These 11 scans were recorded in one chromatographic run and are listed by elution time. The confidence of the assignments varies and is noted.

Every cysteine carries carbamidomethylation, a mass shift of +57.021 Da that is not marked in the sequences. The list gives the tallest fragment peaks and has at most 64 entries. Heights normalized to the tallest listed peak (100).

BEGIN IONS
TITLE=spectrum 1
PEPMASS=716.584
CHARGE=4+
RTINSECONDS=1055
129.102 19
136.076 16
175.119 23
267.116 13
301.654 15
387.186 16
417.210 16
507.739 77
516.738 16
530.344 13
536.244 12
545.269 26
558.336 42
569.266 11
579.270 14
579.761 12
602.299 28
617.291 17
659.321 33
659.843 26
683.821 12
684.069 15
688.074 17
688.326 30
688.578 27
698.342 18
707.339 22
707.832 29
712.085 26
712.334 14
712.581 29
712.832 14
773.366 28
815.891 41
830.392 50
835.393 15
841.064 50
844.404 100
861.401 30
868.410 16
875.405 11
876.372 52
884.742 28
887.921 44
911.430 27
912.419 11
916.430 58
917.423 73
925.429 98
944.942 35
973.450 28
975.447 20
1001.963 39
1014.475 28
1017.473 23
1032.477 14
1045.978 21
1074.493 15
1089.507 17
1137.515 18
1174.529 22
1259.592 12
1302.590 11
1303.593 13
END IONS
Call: GPPGPVGPPGSNGPVGEP[Oxidation]GPEGP[Oxidation]AGNDGTPGR
Confidence: 15%
Alternative assignments: GPP[Oxidation]GPVGPPGSNGPVGEPGPEGP[Oxidation]AGNDGTPGR [5%]; GPPGPVGPP[Oxidation]GSNGPVGEPGPEGP[Oxidation]AGNDGTPGR [5%]; something unlisted [75%]
Too few site-determining ions to place the modification firmly.
Peaks accounted for (top candidate): y1 (175.119), y6 (602.299), y6(2+) (301.654), y8 (773.366), y8(2+) (387.186), y9 (844.404), y11 (1014.475), y11(2+) (507.739), y20(2+) (925.429), y19-18(2+) (887.921), y20-18(2+) (916.430), y21-18(2+) (973.450), y23-17(2+) (1045.978), precursor-17(4+) (712.334), precursor-17(4+) isotope (712.581), precursor-17(4+) 2nd isotope (712.832)

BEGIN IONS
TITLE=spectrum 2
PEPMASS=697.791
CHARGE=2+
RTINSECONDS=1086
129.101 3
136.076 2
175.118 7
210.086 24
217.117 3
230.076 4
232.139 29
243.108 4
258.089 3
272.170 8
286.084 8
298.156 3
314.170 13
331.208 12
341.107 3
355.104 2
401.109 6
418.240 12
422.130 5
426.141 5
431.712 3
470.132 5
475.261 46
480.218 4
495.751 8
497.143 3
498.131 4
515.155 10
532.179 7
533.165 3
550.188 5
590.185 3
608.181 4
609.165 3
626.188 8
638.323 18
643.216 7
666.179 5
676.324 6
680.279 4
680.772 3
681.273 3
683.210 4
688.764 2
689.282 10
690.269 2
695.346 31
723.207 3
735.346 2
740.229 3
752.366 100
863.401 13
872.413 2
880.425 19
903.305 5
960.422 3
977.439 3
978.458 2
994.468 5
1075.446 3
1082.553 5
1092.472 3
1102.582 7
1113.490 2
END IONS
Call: D[Dehydrated]GMDNQGGYGSVGR
Confidence: 85%
Alternative assignments: something unlisted [15%]
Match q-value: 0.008
Peaks accounted for: y1 (175.118), y2 (232.139), y3 (331.208), y4 (418.240), y5 (475.261), y6 (638.323), y7 (695.346), y8 (752.366), y9 (880.425), y10 (994.468), b3 (286.084), b4 (401.109), b5 (515.155), b6 (643.216), y8-17 (735.346), y9-17 (863.401), y9-18(2+) (431.712), y10-17 (977.439), y11-17 (1092.472), b5-18 (497.143), b5-17 (498.131), b6-17 (626.188), b7-17 (683.210), b8-17 (740.229), a3 (258.089), precursor-17(2+) (689.282), int(DN) (230.076), int(NQ) (243.108), imm(Y) (136.076)

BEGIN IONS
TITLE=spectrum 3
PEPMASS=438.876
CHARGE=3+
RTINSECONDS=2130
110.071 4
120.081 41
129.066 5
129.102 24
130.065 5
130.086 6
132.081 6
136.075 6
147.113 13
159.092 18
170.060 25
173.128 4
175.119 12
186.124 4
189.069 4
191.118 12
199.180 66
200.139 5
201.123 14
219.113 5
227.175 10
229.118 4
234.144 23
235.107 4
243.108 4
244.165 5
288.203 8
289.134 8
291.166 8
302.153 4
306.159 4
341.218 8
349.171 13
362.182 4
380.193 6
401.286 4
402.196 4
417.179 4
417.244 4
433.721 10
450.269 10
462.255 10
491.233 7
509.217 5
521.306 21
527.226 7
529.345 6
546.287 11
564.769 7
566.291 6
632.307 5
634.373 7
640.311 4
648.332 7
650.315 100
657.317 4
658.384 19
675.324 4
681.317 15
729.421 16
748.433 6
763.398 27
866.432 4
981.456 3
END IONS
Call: WFDGKDFQGSK
Confidence: 99%
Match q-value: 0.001
Cleavage: one end was not made by the enzyme
Peaks accounted for: y1 (147.113), y2 (234.144), y3 (291.166), y5 (566.291), y6 (681.317), y8 (866.432), y8(2+) (433.721), y9 (981.456), y9(2+) (491.233), y10(2+) (564.769), y1-18 (129.102), y1-17 (130.086), y4-17 (402.196), a2 (306.159), imm(F) (120.081), imm(W) (159.092)

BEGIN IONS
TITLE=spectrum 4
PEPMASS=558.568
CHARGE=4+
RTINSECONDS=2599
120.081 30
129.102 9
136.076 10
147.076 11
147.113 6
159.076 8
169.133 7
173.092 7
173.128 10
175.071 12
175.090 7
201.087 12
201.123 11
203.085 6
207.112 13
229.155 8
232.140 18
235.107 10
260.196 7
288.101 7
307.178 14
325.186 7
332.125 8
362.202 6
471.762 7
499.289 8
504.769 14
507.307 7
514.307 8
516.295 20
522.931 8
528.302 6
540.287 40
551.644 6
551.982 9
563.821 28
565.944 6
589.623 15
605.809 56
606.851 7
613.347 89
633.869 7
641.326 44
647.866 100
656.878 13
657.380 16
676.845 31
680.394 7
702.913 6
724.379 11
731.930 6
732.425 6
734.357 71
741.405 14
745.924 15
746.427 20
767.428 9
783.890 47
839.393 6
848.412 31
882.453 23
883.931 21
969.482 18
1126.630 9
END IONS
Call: KAGPPVPASHIAPAPVQPPMIR
Confidence: 90%
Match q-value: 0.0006
Cleavage: one end was not made by the enzyme
Peaks accounted for: y4 (516.295), y5 (613.347), y5(2+) (307.178), y6 (741.405), b10(2+) (471.762), b11(2+) (528.302), b12 (1126.630), b12(2+) (563.821), b14(2+) (647.866), b16(2+) (745.924), y6-17 (724.379), b3-18(2+) (120.081), int(PVQ) (325.186), b16(2+) isotope (746.427)

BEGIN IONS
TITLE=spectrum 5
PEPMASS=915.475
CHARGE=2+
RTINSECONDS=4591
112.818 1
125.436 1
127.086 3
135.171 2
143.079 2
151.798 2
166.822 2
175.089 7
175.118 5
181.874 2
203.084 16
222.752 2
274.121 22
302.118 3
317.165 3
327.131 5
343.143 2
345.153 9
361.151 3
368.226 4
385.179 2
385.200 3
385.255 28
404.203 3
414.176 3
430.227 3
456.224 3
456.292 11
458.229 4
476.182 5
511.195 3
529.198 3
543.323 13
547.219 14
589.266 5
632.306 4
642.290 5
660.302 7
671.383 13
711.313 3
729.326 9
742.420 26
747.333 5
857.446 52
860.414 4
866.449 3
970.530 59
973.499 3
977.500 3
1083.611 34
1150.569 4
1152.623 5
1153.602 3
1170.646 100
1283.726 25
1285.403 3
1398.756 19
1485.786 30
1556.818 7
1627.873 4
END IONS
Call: AMAASDISLLDAQSAPLR
Confidence: 99%
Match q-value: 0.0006
Cleavage: one end was not made by the enzyme
Peaks accounted for: y1 (175.118), y3 (385.255), y4 (456.292), y5 (543.323), y6 (671.383), y7 (742.420), y8 (857.446), y9 (970.530), y10 (1083.611), y11 (1170.646), y12 (1283.726), y13 (1398.756), y14 (1485.786), y15 (1556.818), y16 (1627.873), b2 (203.084), b3 (274.121), b6 (547.219), b7 (660.302), b8 (747.333), b9 (860.414), b10 (973.499), y3-17 (368.226), b5-18 (414.176), b7-18 (642.290), b8-18 (729.326), a2 (175.089), a7 (632.306), int(MAAS) (361.151)

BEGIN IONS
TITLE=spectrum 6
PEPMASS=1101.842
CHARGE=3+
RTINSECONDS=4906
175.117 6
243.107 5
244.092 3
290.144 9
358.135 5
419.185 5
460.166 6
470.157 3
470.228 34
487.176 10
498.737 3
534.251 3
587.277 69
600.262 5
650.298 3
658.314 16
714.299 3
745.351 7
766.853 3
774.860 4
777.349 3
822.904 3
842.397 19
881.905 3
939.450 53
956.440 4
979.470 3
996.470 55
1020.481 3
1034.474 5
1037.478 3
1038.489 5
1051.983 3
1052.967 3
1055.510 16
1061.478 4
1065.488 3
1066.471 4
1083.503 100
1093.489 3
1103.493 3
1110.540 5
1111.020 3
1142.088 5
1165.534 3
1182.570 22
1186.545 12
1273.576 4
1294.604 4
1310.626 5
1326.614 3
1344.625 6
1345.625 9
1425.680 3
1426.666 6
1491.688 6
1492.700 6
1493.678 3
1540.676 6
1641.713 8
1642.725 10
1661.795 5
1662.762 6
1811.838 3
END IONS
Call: NQDEINKNVMSAFGLTDDQVSGPPSAPAEDR via the M+1 peak
Confidence: 85%
Alternative assignments: something unlisted [15%]
Peaks accounted for: y1 (175.117), y2 (290.144), y3 (419.185), y5 (587.277), y6 (658.314), y7 (745.351), y9 (939.450), y9(2+) (470.228), y10 (996.470), y10(2+) (498.737), y11 (1083.503), y12 (1182.570), y13 (1310.626), y15 (1540.676), y16 (1641.713), y18 (1811.838), b2 (243.107), b3 (358.135), b4 (487.176), b5 (600.262), b6 (714.299), b7 (842.397), b8 (956.440), b9 (1055.510), b10 (1186.545), b11 (1273.576), b12 (1344.625), b13 (1491.688), b14(2+) (774.860), b15 (1661.795), y11-18 (1065.488), y11-17 (1066.471), y12-17 (1165.534), b4-17 (470.157), b9-17 (1038.489), b12-18 (1326.614), b19-18(2+) (1051.983), int(QD) (244.092), int(TDDQ) (460.166), b12 isotope (1345.625), b13 isotope (1492.700), y16 isotope (1642.725)

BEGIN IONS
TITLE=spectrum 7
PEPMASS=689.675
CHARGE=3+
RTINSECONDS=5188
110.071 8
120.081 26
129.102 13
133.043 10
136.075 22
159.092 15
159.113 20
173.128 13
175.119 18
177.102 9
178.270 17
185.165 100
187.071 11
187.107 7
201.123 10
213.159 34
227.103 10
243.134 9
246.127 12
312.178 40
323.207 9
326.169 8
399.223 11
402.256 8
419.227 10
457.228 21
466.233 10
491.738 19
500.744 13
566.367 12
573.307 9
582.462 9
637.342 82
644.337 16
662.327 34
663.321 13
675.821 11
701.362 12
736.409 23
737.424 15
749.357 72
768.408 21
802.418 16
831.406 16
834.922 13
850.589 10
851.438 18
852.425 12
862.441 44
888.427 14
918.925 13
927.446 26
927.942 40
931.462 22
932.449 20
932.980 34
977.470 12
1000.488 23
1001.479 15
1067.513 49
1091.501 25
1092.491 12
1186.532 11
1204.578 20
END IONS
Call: IVGELEQ[Deamidated]MVSEDVPLDHR
Confidence: 85%
Alternative assignments: IVGELEQMVSEDVPLDHR via the M+1 peak [10%]
The 1 Da shift has two readings: isotope or deamidation.
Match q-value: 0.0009
Peaks accounted for (top candidate): y1 (175.119), y2 (312.178), y5 (637.342), y6 (736.409), y7 (851.438), y9 (1067.513), y16(2+) (927.942), y17(2+) (977.470), b2 (213.159), b4 (399.223), y16-18(2+) (918.925), a2 (185.165), int(PLD) (326.169), imm(H) (110.071)

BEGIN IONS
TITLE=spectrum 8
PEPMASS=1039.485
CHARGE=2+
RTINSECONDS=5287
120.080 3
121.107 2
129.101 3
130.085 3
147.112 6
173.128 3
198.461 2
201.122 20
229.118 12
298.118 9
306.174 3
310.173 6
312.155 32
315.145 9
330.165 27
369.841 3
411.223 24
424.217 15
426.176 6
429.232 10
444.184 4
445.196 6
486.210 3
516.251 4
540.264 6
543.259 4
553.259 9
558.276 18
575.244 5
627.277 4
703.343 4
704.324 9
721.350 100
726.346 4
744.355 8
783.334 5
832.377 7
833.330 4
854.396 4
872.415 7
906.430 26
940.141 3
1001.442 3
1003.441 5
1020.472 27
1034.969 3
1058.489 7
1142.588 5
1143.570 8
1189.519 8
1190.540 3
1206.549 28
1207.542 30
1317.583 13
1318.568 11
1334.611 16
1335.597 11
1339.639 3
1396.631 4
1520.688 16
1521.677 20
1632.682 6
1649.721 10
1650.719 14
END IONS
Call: DITVEWQWNGQPAENYK
Confidence: 99%
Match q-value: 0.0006
Cleavage: one end was not made by the enzyme
Peaks accounted for: y1 (147.112), y2 (310.173), y3 (424.217), y4 (553.259), y6 (721.350), y8 (906.430), y9 (1020.472), y10 (1206.549), y11 (1334.611), y12 (1520.688), y13 (1649.721), b2 (229.118), b3 (330.165), b4 (429.232), b5 (558.276), b6 (744.355), b7 (872.415), b8 (1058.489), y1-18 (129.101), y1-17 (130.085), y6-18 (703.343), y6-17 (704.324), y7-17 (832.377), y9-17 (1003.441), y10-17 (1189.519), y11-17 (1317.583), b3-18 (312.155), b4-18 (411.223), b5-18 (540.264), b6-18 (726.346), b7-18 (854.396), a2 (201.122), int(WQ) (315.145), int(EWQ-18) (426.176), int(EWQ) (444.184), int(QWNG) (486.210), int(PAENY) (575.244), y13 isotope (1650.719)

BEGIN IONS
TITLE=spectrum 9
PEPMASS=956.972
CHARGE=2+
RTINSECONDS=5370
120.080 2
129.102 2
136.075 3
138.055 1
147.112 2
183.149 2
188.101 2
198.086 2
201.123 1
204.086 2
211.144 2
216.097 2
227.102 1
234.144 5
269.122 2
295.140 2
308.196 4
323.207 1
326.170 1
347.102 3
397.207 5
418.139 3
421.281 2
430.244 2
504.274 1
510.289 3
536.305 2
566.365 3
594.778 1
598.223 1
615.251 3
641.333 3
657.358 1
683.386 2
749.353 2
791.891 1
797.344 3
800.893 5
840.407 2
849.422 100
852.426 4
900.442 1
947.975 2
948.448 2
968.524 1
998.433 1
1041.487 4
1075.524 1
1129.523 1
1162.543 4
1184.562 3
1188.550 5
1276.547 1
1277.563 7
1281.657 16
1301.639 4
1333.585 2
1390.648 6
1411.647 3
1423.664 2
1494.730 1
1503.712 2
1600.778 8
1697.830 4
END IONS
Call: NTPPILDSD[Dehydrated]GTYFLYSK
Confidence: 45%
Alternative assignments: NTPPILDSDGT[Dehydrated]YFLYSK [25%]; NTPPILDS[Dehydrated]DGTYFLYSK [15%]; something unlisted [15%]
Too few site-determining ions to place the modification firmly.
Peaks accounted for (top candidate): y1 (147.112), y2 (234.144), y3 (397.207), y4 (510.289), y5 (657.358), y10 (1162.543), y11 (1277.563), y12 (1390.648), y14 (1600.778), y14(2+) (800.893), y15 (1697.830), y15(2+) (849.422), b2 (216.097), y1-18 (129.102), y14-18(2+) (791.891), b2-18 (198.086), b3-18 (295.140), a2 (188.101), precursor-17(2+) (948.448), int(PI-28) (183.149), int(PI) (211.144), int(PPI) (308.196), int(PPIL) (421.281), int(PPILD) (536.305), imm(F) (120.080), imm(Y) (136.075)

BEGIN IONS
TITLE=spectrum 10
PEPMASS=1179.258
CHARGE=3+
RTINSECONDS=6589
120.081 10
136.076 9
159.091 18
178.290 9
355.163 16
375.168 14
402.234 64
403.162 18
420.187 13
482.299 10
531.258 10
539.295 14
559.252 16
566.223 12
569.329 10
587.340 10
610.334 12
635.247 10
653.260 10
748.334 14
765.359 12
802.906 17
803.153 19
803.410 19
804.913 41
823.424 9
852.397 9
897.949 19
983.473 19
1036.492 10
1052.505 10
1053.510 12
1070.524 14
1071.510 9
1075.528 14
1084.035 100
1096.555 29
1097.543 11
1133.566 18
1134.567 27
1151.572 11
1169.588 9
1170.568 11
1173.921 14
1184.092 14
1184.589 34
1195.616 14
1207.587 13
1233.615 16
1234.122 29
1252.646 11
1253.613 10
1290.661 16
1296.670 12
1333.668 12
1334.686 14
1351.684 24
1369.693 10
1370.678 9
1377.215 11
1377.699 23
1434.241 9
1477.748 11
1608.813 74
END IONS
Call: QSGFYSLSSLVTVPSSTWPSQTVICNVAHPASK
Confidence: 99%
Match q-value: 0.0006
Cleavage: one end was not made by the enzyme
Peaks accounted for: y4 (402.234), y5 (539.295), y6 (610.334), y9 (983.473), y10 (1096.555), y11 (1195.616), y12 (1296.670), y15 (1608.813), y15(2+) (804.913), y16(2+) (897.949), y20(2+) (1084.035), y21(2+) (1133.566), y22(2+) (1184.092), y23(2+) (1233.615), y25(2+) (1333.668), y26(2+) (1377.215), b4 (420.187), b10 (1070.524), b11 (1169.588), b13 (1369.693), y20-17(2+) (1075.528), b4-17 (403.162), b5-17 (566.223), b6-17 (653.260), b7-18 (765.359), b8-18 (852.397), b10-18 (1052.505), b11-18 (1151.572), b12-17 (1253.613), b13-18 (1351.684), int(STW) (375.168), int(PSSTW) (559.252), imm(F) (120.081), imm(Y) (136.076), imm(W) (159.091), b10-18 isotope (1053.510), y22(2+) isotope (1184.589), y23(2+) isotope (1234.122)

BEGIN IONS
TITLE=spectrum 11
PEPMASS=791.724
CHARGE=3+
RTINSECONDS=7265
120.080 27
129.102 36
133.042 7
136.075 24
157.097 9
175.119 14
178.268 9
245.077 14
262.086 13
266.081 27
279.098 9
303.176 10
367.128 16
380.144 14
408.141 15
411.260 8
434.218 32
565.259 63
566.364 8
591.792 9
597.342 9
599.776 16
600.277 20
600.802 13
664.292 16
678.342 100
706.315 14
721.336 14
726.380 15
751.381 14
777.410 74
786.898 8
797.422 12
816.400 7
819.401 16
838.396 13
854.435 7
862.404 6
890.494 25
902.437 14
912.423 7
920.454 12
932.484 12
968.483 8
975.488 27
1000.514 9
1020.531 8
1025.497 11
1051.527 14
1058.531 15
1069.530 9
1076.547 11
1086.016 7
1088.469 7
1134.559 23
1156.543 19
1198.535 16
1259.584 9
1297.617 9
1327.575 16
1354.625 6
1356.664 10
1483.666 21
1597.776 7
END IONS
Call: [Carbamyl]-IPIHNEDITYDELVLMMQR
Confidence: 70%
Alternative assignments: something unlisted [30%]
Peaks accounted for: y1 (175.119), y2 (303.176), y3 (434.218), y4 (565.259), y5 (678.342), y6 (777.410), y7 (890.494), y9 (1134.559), y10 (1297.617), b1 (157.097), b7 (862.404), b8 (975.488), b11 (1354.625), b12 (1483.666), b9-18 (1058.531), a1 (129.102), int(ED) (245.077), int(YD) (279.098), int(TYD) (380.144), int(YDE) (408.141), int(PIHNED) (706.315), imm(Y) (136.075)

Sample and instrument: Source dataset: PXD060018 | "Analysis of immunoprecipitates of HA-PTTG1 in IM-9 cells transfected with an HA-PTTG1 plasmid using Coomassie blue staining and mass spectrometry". The sample analysed here came from Homo sapiens. The study identifies proteins interacting with PTTG1 in the myeloma cell line IM-9. Experimental condition: strain: IM-9; material: cells; genotype: overexpression of HA-PTTG1; treatment: anti-HA immunoprecipitation (bait HA-PTTG1); extract: anti-HA agarose immunoprecipitate, SDS-PAGE gel bands. The proteins had been digested by trypsin. Fragment spectra were generated by HCD and measured on LTQ Orbitrap.